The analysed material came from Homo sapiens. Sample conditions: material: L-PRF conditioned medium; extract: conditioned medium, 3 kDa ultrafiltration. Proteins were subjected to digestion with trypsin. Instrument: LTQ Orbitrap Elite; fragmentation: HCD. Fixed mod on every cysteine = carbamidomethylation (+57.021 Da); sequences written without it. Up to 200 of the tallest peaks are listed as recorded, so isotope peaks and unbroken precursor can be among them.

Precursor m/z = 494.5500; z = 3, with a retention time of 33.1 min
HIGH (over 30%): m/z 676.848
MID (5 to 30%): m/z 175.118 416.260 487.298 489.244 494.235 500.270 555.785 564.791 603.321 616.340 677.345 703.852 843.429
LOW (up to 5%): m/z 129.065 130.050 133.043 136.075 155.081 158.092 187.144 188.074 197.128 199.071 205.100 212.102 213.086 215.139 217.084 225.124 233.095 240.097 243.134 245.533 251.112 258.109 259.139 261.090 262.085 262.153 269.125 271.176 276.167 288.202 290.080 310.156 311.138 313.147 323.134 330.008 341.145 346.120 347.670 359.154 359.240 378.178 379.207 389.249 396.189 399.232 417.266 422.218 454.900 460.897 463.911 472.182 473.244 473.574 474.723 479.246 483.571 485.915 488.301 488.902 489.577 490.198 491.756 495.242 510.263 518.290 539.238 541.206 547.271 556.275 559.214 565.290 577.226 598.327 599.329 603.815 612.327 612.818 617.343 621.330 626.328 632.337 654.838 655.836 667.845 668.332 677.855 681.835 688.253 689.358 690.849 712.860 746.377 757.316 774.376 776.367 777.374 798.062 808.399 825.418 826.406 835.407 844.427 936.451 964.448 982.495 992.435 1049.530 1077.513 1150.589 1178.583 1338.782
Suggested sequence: EQTMSECEAGALR
Estimated probability: 99%
Also possible: none
PTMs: only the fixed ones
Mass error: -0.3 ppm
Share of listed intensity explained: 19%
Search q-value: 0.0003
Residues the ladder does not order: E1-Q2
Peak labels:
- y(1), 175.118
- y(2), 288.202
- y(3), 359.240
- y(4), 416.260
- y(5), 487.298
- y(6), 616.340
- y(7), 776.367
- y(9), 992.435
- b(2), 258.109
- b(3), 359.154
- b(4), 490.198
- b(5), 577.226
- y(1)-NH3, 158.092
- y(2)-NH3, 271.176
- y(4)-NH3, 399.232
- y(6)-H2O, 598.327
- b(2)-H2O, 240.097
- b(3)-H2O, 341.145
- b(4)-H2O, 472.182
- b(5)-H2O, 559.214
- b(6)-H2O, 688.253
- immonium C(cam), 133.043
- y(4) M+1, 417.266
- y(5) M+1, 488.301
- y(6)-H2O M+1, 599.329
- y(6) M+1, 617.343
- y(7) M+1, 777.374